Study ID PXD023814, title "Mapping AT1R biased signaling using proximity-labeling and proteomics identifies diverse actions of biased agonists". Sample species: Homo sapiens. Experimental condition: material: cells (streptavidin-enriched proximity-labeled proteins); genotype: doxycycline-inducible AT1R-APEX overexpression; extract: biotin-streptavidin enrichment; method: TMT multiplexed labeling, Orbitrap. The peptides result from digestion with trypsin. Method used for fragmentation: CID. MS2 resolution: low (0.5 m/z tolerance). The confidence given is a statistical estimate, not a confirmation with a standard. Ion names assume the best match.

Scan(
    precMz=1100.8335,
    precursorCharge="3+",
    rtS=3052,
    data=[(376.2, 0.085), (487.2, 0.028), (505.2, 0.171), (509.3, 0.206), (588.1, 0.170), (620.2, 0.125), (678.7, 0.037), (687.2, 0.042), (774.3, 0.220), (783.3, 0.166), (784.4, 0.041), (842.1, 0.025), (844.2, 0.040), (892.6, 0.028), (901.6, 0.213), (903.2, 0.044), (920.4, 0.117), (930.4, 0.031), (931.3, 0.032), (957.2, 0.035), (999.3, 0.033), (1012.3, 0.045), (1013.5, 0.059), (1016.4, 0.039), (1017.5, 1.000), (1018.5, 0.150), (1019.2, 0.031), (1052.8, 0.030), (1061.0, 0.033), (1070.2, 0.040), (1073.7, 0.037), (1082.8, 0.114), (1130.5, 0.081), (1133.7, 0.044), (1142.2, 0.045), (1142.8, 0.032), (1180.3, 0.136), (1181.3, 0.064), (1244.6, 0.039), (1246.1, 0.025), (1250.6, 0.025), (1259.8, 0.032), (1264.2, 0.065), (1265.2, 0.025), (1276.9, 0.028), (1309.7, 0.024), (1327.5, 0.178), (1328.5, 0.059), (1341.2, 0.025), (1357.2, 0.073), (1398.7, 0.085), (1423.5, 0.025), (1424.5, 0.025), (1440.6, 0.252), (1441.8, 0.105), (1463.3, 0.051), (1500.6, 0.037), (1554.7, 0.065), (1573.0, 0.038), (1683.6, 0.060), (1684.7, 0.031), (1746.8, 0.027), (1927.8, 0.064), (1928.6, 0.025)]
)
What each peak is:
  376.2 y1
  487.2 y2-H2O
  505.2 y2
  509.3 y6(2+) or b7(2+)
  588.1 b3
  620.2 y3
  774.3 b5
  783.3 y4
  784.4 y4 isotope
  903.2 b6
  920.4 y5
  1017.5 y6
  1018.5 y6 isotope
  1061.0 y15(2+)
  1130.5 y7
  1180.3 b8
  1181.3 b8 isotope
  1244.6 y8
  1250.6 b19-H2O(2+)
  1259.8 b19(2+)
  1264.2 y18(2+)
  1327.5 b9
  1328.5 b9 isotope
  1341.2 b20(2+)
  1357.2 y20(2+)
  1398.7 b21(2+)
  1423.5 b10-NH3
  1424.5 b10-NH3 isotope
  1440.6 b10
  1441.8 b10 isotope
  1463.3 b22(2+)
  1554.7 b11
  1683.6 b12
  1684.7 b12 isotope
  1746.8 y12
  1927.8 b14
  1928.6 b14 isotope
First choice: [+229.1629]-NEDADENYFINEEDENLPHYDEK[+229.1629]
Estimated probability: 0.99
Monoisotopic mass: 3299.4784 Da; Matched intensity: 77%; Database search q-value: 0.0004; Taxon: Homo sapiens; Observed mass: 3299.479 Da